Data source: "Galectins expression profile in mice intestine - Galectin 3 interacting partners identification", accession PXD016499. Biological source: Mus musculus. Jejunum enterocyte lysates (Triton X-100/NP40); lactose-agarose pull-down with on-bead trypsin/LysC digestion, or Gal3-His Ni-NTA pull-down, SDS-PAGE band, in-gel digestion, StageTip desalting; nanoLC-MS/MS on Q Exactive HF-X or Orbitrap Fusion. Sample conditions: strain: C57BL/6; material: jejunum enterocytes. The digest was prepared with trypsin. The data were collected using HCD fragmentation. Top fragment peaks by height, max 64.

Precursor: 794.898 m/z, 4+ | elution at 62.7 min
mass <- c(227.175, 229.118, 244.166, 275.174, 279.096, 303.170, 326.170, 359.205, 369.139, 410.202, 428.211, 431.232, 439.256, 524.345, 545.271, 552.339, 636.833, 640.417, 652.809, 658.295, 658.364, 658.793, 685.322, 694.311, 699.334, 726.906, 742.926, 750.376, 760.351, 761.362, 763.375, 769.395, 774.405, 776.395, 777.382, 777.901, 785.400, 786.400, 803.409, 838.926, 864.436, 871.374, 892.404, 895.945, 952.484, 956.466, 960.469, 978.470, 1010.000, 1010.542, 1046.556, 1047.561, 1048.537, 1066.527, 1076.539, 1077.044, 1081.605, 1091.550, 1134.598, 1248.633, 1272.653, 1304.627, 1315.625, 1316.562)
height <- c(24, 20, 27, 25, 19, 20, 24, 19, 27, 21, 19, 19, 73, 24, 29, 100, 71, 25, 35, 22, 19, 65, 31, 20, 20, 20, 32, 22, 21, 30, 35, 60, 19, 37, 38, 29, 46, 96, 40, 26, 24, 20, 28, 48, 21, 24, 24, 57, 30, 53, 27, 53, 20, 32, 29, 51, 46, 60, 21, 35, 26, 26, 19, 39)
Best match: [+26.0157]-IYQNIQDGSLDLNAAESGVQHKPSAPQGGR
Confidence: 35%
Neutral mass: 3175.563 Da
Fragment matches: 769.395 = y8, 803.409 = y16++, 838.926 = y17++, 895.945 = y18++, 952.484 = y19++, 1010.000 = y20++, 1066.527 = y21++, 303.170 = b2, 431.232 = b3, 545.271 = b4, 658.364 = b5, 786.400 = b6, 275.174 = a2